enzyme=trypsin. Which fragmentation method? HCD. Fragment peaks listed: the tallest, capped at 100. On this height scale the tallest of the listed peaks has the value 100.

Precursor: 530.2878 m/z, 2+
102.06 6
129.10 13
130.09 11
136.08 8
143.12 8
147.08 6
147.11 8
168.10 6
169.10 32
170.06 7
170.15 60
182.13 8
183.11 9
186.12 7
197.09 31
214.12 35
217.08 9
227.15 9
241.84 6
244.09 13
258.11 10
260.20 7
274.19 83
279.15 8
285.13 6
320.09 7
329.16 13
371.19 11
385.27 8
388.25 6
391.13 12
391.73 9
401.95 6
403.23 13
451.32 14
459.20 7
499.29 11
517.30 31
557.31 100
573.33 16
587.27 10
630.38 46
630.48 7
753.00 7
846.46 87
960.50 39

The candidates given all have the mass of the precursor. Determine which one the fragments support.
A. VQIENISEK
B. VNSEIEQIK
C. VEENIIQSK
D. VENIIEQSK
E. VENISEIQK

B

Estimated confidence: 0.99
Ions assigned: y7 at 846.46, y5 at 630.38, y8 at 960.50, b2 at 214.12, y4 at 517.30, b2-NH3 at 197.09, y1-H2O at 129.10, y1-NH3 at 130.09, y4-H2O at 499.29, IEQ internal at 371.19, y1 at 147.11, a2 at 186.12, y2 at 260.20, y3 at 388.25, imm. E at 102.06